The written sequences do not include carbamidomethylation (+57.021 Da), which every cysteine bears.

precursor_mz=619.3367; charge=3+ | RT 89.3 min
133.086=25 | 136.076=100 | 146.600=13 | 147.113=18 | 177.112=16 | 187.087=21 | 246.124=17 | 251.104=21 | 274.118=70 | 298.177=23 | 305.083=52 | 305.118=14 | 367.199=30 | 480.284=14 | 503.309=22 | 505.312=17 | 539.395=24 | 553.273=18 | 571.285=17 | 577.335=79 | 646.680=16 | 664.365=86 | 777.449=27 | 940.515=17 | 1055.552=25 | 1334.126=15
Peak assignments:
- 136.076: Y immonium
- 147.113: y1
- 246.124: a2
- 274.118: b2
- 298.177: internal LSP
- 367.199: y3
- 480.284: y4
- 571.285: b5-H2O
- 577.335: y5
- 664.365: y6
- 777.449: y7
- 940.515: y8
- 1055.552: y9
Sequence: SWLTTIVDYLSPLGYK - 99%
Monoisotopic mass: 1854.9768 Da
Protein match: Carbamoyl phosphate synthase arginine-specific large chain, mitochondrial (SMACR_04331, A0A8S9A1H8)
Position in protein: 1000-1015
Order taken from the database: S1-W2, L3-V7, G14-Y15

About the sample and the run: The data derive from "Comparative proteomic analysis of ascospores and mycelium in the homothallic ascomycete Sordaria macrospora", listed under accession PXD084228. This one is from Sordaria macrospora. Proteolysis was carried out with trypsin. Spectra were recorded on Q Exactive HF using HCD fragmentation.